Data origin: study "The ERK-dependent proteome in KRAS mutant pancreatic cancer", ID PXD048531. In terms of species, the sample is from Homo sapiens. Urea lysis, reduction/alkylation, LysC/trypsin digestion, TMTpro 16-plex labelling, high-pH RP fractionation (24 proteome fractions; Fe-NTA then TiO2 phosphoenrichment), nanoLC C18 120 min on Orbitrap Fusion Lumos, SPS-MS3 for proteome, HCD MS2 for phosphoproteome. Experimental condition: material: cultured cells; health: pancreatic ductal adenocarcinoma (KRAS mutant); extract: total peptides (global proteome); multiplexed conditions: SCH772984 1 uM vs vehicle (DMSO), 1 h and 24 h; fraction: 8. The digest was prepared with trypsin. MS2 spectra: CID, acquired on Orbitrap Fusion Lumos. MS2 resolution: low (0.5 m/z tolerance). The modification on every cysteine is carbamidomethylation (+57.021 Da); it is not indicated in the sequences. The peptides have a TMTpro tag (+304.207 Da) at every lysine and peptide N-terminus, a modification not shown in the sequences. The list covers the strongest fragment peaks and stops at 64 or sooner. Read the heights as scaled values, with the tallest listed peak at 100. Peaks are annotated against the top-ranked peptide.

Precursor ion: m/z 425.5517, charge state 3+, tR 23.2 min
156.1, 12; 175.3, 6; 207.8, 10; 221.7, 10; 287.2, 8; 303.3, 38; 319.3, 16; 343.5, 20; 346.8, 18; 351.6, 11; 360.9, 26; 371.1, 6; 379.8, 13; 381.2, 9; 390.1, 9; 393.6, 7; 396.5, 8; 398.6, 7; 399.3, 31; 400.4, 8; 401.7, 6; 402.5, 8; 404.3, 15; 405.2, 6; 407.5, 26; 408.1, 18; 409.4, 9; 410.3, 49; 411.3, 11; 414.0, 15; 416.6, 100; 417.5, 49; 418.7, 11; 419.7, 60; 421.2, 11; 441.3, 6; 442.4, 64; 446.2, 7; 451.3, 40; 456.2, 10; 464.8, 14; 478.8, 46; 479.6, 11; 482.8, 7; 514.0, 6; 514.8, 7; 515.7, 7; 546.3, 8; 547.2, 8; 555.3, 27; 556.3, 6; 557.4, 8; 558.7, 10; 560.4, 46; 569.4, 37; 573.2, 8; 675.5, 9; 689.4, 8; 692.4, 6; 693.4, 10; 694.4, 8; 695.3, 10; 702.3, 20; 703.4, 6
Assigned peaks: 156.1 = y_1; 221.7 = b_1++; 287.2 = b_2++; 319.3 = y_2; 360.9 = b_3++; 410.3 = b_4++; 419.7 = precursor-H2O+++; 442.4 = b_1; 456.2 = y_3; 478.8 = b_5++; 555.3 = y_4; 556.3 = y_4 isotope; 560.4 = b_6++; 692.4 = a_3; 702.3 = y_5 or b_3-H2O
First choice: HMFVHYH
Posterior probability: 0.99
Formula: C54[13C]7H84N14[15N]2O12S | Calculated monoisotopic mass: 1273.6351 Da | Error: -1.4 ppm | Share of listed intensity explained: 36% | Bonds covered: 6 of 6 | Species: Homo sapiens | Precursor neutral mass: 1273.633 Da | Order not fixed by the main ion series: none